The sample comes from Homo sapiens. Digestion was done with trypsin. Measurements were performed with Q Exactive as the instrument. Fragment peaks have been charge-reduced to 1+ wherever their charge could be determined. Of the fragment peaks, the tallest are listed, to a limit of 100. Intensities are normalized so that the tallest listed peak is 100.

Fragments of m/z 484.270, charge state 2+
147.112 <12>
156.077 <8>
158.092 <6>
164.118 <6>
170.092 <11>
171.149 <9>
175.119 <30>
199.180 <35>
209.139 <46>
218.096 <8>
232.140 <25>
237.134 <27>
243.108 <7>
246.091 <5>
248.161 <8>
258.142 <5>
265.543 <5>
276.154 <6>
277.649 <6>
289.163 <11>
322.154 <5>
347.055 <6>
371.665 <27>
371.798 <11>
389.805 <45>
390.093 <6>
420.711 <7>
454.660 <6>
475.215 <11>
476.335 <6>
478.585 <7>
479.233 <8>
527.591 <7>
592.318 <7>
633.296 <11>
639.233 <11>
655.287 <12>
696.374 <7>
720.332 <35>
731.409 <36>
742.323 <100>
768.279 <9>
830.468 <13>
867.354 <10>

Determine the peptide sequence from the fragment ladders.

Precursor neutral mass is 966.525 Da (m/z 484.270, charge state 2+).

Start at 19.018 (water plus a proton) and follow the y series from the C-terminus:
y1 147.112: +128.094 = K
y2 248.161: +101.049 = T
y? 731.409: +483.248 = unidentified residues
y? 830.468: +99.059 = V
MH+ exceeds the last y ion by 137.06, corresponding to H

From the N-terminus, the b series, with one proton (1.007) as its origin:
b2 237.134: +236.127 = a mass that would fit H + V
b4 479.233: +242.099 = a mass that would fit N + Q
b5 592.318: +113.085 = L/I
From the final b ion to the whole peptide (MH+ minus water): 357.20 = unidentified residues

The complement of y 248.161 lies 128.06 from b 592.318: Q

What the steps support is HV{242.099}LQTK; they leave the rest open. Each L may be isoleucine.

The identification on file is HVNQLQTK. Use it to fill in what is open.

Gap 242.099 -> NQ (242.102)
Peptide mass: 966.525 Da (calculated).

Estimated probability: 99%
Annotation: 147.112 y_1, 248.161 y_2, 731.409 y_6, 830.468 y_7, 237.134 b_2, 479.233 b_4, 592.318 b_5, 209.139 a_2